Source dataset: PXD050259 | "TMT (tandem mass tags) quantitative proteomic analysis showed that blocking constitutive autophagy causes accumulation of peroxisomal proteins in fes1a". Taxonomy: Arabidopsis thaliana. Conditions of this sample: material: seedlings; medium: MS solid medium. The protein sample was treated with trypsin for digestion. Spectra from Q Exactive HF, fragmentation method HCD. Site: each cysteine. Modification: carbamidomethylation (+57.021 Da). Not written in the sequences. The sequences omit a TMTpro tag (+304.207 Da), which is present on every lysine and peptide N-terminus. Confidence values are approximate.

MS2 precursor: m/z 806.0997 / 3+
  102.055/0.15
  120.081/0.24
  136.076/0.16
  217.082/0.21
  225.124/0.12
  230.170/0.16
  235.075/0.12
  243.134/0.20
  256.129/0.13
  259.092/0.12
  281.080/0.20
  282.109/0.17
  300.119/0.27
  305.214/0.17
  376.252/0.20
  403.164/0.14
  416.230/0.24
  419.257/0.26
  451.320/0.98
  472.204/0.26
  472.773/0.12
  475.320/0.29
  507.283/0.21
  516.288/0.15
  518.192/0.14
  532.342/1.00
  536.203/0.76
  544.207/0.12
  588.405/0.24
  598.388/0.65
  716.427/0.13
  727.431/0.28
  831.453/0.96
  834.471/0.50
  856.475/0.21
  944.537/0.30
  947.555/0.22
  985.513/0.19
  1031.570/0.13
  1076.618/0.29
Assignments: y1 = 451.320, y2 = 598.388, y3 = 727.431, y4 = 856.475, y5 = 985.513, b1 = 419.257, b2 = 532.342, b4 = 716.427, b5 = 831.453, b6 = 944.537, b7 = 1031.570, int SE = 217.082, int EI-H2O = 225.124, int EI = 243.134, int EE = 259.092, int PSD-H2O = 282.109, int PSD = 300.119, E immonium = 102.055, F immonium = 120.081, cleaved tag = 305.214
Potential peptides:
  NLPSDISASEIEEEFK (confidence 99%)
Mods: only the fixed ones
Elemental formula: C94[13C]14H172N20[15N]4O37
Monoisotopic mass: 2415.2666 Da
Share of listed intensity explained: 59%
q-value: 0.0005